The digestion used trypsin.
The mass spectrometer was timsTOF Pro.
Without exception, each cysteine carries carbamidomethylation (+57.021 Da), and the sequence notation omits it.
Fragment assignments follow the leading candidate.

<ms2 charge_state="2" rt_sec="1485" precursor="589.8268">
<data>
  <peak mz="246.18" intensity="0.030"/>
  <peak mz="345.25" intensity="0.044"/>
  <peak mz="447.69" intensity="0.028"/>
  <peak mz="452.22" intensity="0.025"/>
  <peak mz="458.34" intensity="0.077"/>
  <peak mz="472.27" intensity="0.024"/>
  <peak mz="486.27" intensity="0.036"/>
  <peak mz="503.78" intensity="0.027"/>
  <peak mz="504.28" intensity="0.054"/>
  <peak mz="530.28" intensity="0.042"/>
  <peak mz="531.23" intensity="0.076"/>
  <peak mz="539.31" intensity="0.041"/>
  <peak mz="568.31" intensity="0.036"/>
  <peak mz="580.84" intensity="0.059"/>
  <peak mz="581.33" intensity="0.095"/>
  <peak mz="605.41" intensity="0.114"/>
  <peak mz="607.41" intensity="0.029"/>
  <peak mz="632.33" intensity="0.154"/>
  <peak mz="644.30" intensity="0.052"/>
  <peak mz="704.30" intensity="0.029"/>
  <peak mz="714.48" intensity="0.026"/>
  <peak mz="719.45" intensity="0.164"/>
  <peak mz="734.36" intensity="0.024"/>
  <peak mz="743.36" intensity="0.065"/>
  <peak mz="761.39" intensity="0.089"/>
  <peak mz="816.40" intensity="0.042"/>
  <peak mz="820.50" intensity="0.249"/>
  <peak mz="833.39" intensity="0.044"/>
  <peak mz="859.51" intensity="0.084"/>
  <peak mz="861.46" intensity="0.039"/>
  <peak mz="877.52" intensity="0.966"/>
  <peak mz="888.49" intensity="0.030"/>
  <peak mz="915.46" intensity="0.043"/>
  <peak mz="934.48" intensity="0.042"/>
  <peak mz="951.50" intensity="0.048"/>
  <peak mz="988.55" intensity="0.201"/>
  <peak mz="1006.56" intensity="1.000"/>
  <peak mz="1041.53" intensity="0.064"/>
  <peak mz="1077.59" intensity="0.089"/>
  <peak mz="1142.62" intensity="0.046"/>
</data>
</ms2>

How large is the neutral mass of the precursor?
1177.639 Da, calculated as (m/z − 1.00728) × 2.

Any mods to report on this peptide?
No modifications to list.

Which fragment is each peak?
246.18 → y2
345.25 → y3
458.34 → y4
605.41 → y5
719.45 → y6
820.50 → y7
877.52 → y8
1006.56 → y9
503.78 → y9++
1077.59 → y10
539.31 → y10++
859.51 → y8-H2O
988.55 → y9-H2O
704.30 → b7-NH3
816.40 → b8-H2O
915.46 → b9-H2O

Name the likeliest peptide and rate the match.
TAEGTNFLVVK
P(correct): 0.99

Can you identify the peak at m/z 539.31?
Peak at m/z 539.31, assigned y10++: the last 10 residues (AEGTNFLVVK), charge 2+.

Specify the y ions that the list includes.
y2, y3, y4, y5, y6, y7, y8, y9 and y10.